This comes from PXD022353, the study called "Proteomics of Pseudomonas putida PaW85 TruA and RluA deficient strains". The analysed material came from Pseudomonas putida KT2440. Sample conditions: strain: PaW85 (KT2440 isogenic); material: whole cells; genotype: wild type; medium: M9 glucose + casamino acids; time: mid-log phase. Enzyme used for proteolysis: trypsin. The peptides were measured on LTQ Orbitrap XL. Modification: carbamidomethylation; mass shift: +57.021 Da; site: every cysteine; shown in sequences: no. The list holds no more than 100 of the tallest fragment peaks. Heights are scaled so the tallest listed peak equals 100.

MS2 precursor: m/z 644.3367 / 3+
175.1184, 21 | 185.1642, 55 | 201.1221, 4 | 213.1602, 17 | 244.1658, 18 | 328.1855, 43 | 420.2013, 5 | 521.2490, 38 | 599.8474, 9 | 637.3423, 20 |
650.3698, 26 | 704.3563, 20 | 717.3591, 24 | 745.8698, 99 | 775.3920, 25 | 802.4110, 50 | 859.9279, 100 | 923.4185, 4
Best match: VLDLGCGSGELLASLRDR, very likely
Formula: C80H139N25O28S; Calculated mass: 1929.9942 Da; Error: -3.1 ppm; Intensity explained: 75%; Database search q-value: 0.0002; Species: Pseudomonas putida; Observed mass: 1929.988 Da; Residues the ladder does not order: V1-L2, G7-D17
Identified fragments: y1 175.12, y12++ 637.34, y13++ 717.36, y14++ 745.87, y15++ 802.41, y16++ 859.93, b2 213.16, b3 328.19, a2 185.16, SL internal 201.12